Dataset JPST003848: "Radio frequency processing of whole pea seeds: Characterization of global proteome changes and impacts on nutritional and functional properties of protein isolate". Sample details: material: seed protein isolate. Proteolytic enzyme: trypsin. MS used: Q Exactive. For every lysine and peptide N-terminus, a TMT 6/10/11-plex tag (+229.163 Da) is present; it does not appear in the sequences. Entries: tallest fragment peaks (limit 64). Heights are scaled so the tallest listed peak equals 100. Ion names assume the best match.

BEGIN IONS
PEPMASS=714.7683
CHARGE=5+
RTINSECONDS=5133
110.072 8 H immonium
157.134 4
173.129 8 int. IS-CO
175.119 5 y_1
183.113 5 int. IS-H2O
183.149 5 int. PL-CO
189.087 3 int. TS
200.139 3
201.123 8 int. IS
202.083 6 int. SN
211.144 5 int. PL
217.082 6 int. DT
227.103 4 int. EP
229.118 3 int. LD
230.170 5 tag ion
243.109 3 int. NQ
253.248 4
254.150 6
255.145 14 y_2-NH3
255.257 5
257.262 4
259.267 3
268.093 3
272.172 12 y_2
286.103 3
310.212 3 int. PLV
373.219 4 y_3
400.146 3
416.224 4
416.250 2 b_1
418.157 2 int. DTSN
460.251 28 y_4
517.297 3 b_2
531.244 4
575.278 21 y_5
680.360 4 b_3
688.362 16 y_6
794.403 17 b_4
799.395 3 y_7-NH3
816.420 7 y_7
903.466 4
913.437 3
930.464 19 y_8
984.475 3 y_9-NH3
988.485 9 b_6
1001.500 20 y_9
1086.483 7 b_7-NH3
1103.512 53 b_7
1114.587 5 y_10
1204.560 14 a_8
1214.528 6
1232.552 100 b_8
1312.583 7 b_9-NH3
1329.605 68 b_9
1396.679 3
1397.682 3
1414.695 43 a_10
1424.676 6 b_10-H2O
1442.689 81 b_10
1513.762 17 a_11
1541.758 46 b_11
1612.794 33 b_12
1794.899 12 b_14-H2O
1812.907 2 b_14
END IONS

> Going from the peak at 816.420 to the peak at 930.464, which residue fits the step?
Observed 114.044, residue mass 114.043, matched to asparagine (N).

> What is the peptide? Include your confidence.
WTYNHGDEPLVAISLLDTSNIANQLDSTPR
Certainty: 99%

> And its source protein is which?
Legumin J (LEGJ, P05692, Pisum sativum), residues 154 to 183 (other genes whose proteins hold it: 3).

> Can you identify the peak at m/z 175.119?
The peak at m/z 175.119 comes from y_1, that is, the last residue (R), charge 1+.

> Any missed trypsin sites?
None.

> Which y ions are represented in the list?
y1, y2, y3, y4, y5, y6, y7, y8, y9 and y10.